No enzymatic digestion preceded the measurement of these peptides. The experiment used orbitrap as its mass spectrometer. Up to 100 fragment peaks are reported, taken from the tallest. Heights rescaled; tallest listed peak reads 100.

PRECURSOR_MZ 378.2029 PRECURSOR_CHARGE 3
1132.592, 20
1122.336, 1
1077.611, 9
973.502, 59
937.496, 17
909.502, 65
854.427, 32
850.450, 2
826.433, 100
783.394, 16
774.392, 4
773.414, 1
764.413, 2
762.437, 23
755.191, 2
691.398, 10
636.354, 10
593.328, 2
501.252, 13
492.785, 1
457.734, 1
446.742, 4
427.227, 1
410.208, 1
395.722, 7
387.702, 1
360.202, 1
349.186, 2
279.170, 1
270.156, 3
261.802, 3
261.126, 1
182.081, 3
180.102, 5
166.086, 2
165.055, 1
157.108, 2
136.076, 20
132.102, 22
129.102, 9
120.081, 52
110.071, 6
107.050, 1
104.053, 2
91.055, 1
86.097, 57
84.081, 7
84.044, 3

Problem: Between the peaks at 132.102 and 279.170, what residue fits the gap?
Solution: Here the gap is 147.068, a match for phenylalanine (F) with its residue mass of 147.068.

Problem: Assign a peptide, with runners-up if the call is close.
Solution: RPERPM[+15.9949]AFL
Est. probability: 99%

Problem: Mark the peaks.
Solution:
m/z 84.044: imm E-H2O
m/z 86.097: imm L/I
m/z 104.053: imm M
m/z 120.081: imm F
m/z 132.102: y1
m/z 270.156: b4^2
m/z 279.170: y2
m/z 501.252: b8^2
m/z 636.354: b5
m/z 783.394: b6
m/z 826.433: a7
m/z 854.427: b7
m/z 937.496: b8-CH4SO
m/z 1132.592: p